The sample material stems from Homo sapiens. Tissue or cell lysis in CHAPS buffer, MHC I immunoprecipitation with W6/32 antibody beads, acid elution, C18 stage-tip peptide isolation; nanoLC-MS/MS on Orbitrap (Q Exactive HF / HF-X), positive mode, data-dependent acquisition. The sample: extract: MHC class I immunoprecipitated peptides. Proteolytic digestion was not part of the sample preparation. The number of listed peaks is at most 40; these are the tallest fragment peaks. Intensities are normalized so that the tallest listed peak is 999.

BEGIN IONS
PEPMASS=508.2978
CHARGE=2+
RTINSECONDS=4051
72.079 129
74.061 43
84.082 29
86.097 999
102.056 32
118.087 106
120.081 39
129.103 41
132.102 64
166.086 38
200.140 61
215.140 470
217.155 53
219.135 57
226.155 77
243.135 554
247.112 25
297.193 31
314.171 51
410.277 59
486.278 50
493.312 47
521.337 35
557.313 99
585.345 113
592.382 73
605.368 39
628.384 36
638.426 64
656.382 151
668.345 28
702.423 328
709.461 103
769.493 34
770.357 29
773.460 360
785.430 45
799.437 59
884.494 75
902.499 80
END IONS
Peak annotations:
| m/z | ion |
|---|---|
| 118.087 | y1 +V |
| 217.155 | y2 +V |
| 605.368 | y5 +KLM(ox) |
| 702.423 | y6 +P |
| 773.460 | y7 +A |
| 902.499 | y8 +E |
| 243.135 | b2 +IE |
| 314.171 | b3 +A |
| 799.437 | b7 |
| 638.426 | y6-CH4SO |
| 709.461 | y7-CH4SO |
| 884.494 | y8-H2O |
| 215.140 | a2 |
| 226.155 | int PK |
| 247.112 | int M(ox)V |
| 297.193 | int APK |
| 410.277 | int APKL |
| 486.278 | int PKLM(ox) |
| 585.345 | int PKLM(ox)V |
| 72.079 | immonium V |
| 84.082 | immonium K-NH3 |
| 86.097 | immonium L/I |
| 102.056 | immonium E |
Call: IEAPKLM(ox)VV (0.99)
Molecular formula: C46H82N10O13S
Mass error: +2.6 ppm
Share of listed intensity explained: 81%
Bond coverage: 6 of 8
Protein match: Hemicentin-1 (HMCN1, Q96RW7)
Location: 699-707
Protein's organism: Homo sapiens
Measured neutral mass: 1014.581 Da
Order not fixed by the main ion series: K5-M7